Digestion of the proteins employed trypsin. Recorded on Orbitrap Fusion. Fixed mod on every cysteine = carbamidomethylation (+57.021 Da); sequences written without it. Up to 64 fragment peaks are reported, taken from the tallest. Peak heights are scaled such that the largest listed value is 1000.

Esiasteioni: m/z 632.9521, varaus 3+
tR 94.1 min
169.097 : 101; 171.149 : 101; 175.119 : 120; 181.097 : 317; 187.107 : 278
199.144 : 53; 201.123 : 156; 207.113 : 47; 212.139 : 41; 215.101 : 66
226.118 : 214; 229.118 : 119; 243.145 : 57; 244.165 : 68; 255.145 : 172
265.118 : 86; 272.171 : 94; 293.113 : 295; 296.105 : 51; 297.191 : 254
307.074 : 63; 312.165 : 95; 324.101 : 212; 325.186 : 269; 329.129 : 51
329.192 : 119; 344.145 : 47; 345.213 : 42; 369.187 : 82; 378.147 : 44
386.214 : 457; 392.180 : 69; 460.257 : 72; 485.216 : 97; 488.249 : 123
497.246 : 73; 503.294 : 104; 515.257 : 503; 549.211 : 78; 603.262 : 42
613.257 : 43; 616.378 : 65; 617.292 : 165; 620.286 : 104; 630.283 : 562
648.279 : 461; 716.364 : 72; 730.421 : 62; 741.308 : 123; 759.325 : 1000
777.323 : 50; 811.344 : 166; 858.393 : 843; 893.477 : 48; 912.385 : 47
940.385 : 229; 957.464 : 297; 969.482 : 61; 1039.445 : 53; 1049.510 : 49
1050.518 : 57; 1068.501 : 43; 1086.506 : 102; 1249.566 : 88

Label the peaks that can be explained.
175.119 y1, 272.171 y2, 329.192 y3, 386.214 y4, 515.257 y5, 630.283 y6, 759.325 y7, 858.393 y8, 957.464 y9, 1086.506 y10, 1249.566 y11, 324.101 b2, 549.211 b5, 648.279 b6, 811.344 b7, 940.385 b8, 1039.445 b9, 255.145 y2-NH3, 312.165 y3-NH3, 369.187 y4-NH3, 497.246 y5-H2O, 613.257 y6-NH3, 741.308 y7-H2O, 1068.501 y10-H2O, 296.105 a2, 620.286 a6, 912.385 a8, 169.097 PA internal, 171.149 VV-CO internal, 199.144 VV internal, 201.123 EV-CO internal, 226.118 PAG internal, 229.118 EV internal, 265.118 YE-CO internal, 293.113 YE internal, 325.186 PAGV internal, 329.129 CPA internal, 344.145 VED internal, 392.180 VYE internal, 488.249 PAGVY internal, 617.292 PAGVYE internal

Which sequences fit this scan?
YCPAGVYEVVEDEGGPR
Probability: 99%

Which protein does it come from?
Electron transfer flavoprotein-ubiquinone oxidoreductase (SPO0316, Q5LXA0, Ruegeria pomeroyi), residues 493 to 509.